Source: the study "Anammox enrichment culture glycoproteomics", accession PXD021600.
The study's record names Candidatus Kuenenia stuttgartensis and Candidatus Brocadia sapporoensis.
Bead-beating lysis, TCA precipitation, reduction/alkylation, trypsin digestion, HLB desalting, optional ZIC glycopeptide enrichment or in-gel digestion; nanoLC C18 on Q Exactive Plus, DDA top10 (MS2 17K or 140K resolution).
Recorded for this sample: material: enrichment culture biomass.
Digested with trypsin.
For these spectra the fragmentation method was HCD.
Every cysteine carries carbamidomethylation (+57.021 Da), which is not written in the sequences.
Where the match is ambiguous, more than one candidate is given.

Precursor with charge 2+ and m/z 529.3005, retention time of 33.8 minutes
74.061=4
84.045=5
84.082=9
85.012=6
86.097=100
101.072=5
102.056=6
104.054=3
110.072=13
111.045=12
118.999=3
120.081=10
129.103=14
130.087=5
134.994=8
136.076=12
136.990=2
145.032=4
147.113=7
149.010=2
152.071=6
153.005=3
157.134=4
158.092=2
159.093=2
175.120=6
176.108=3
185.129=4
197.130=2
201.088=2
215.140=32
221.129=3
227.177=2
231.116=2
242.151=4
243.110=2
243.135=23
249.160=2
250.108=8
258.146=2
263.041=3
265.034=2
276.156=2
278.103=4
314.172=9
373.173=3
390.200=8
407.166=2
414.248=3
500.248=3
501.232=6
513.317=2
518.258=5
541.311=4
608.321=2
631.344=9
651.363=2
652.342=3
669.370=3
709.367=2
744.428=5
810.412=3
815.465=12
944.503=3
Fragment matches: 147.113 (y1) | 276.156 (y2) | 390.200 (y3) | 518.258 (y4) | 631.344 (y5) | 744.428 (y6) | 815.465 (y7) | 944.503 (y8) | 243.135 (b2) | 314.172 (b3) | 129.103 (y1-18) | 130.087 (y1-17) | 258.146 (y2-18) | 373.173 (y3-17) | 500.248 (y4-18) | 501.232 (y4-17) | 215.140 (a2) | 157.134 (AL-28 internal) | 185.129 (AL internal) | 201.088 (EA internal) | 227.177 (LL internal) | 242.151 (LQ internal) | 243.110 (QN internal) | 84.045 (imm E-18) | 84.082 (imm K-17) | 86.097 (imm L/I) | 101.072 (imm Q) | 102.056 (imm E)
Potential peptides:
1) IEALLQNEK	confident, 99%
Modified residues: none; Chemical formula: C46H80N12O16; Precursor mass error: +4.7 ppm; Share of listed intensity explained: 66%; Bonds covered: 8 of 8; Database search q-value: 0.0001; Neutral mass: 1056.586 Da; Residues the ladder does not order: none